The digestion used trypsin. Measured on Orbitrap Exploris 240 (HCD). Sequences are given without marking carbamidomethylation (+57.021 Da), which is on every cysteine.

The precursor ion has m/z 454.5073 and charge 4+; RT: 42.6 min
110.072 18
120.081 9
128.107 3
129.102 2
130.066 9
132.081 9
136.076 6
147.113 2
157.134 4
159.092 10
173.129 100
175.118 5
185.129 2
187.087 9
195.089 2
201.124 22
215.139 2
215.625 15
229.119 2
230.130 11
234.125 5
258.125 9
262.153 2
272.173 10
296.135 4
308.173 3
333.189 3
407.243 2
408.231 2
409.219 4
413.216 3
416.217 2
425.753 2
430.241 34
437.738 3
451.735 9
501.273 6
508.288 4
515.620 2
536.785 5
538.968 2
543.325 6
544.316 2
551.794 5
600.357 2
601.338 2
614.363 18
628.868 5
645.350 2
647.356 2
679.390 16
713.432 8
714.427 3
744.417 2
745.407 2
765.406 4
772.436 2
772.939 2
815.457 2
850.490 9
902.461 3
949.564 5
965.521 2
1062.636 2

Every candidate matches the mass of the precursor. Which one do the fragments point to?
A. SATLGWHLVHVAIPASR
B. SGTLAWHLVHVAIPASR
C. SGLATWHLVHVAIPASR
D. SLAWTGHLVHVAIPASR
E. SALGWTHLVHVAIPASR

D fits best. b and y ions that find a matching peak: 16 for A, 16 for B, 16 for C, 20 for D and 17 for E.

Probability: 0.99
Peak identities:
  110.072 imm H
  157.134 internal LA-CO
  159.092 imm W
  173.129 a2
  175.118 y1
  185.129 internal LA
  195.089 internal GH
  201.124 b2
  215.625 y4^2
  230.130 internal AW-CO
  258.125 internal AW
  262.153 y2
  296.135 internal TGH
  308.173 internal GHL
  333.189 y3
  407.243 internal GHLV
  409.219 internal TGHL
  413.216 y4-NH3
  425.753 y8^2
  430.241 y4
  538.968 y15^3
  543.325 y5
  551.794 b10^2
  600.357 y11^2
  614.363 y6
  628.868 y12^2
  679.390 y13^2
  713.432 y7
  772.436 y14^2
  772.939 y14^2 13C
  850.490 y8
  949.564 y9
  965.521 b9
  1062.636 y10